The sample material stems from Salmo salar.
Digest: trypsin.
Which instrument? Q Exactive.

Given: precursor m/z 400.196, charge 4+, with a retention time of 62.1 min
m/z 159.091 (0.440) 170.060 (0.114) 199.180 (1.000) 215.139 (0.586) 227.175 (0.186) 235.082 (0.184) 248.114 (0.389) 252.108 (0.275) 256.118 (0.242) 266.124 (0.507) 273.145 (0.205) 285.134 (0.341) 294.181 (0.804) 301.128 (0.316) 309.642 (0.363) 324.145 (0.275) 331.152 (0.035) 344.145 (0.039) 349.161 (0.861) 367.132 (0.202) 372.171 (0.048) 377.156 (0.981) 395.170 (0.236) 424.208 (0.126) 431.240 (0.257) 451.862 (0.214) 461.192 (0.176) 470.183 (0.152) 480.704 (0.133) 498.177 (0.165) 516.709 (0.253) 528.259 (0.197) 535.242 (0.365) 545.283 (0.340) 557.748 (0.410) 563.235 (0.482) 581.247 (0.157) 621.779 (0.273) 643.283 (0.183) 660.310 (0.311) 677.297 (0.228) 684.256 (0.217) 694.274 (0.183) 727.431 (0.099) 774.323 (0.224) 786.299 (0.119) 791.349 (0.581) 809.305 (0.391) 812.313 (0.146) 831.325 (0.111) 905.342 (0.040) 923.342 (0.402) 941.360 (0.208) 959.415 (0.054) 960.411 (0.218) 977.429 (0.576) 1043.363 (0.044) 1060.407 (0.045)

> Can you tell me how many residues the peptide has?
13 residues long.

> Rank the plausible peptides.
LLEGAHWMDNHFK
Confidence: high, 99%

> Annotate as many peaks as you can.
{"y2": 294.181, "y3": 431.240, "y4": 545.283, "y4++": 273.145, "y5": 660.310, "y6": 791.349, "y7": 977.429, "y8++": 557.748, "y8+++": 372.171, "y10++": 621.779, "b2": 227.175, "y4-NH3": 528.259, "y5-NH3": 643.283, "y6-NH3": 774.323, "y7-H2O": 959.415, "y7-NH3": 960.411, "y7-NH3++": 480.704, "y11-H2O++": 677.297, "a2": 199.180, "internal-GAH": 266.124, "internal-EGAH": 395.170, "internal-MDNH": 498.177, "immonium W": 159.091}

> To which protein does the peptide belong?
Glucose-6-phosphate isomerase (LOC106587569, A0A1S3PV75), residues 295 to 307.

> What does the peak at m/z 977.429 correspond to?
m/z: 977.429 | Ion: y7 | Description: the last 7 residues (WMDNHFK), charge 1+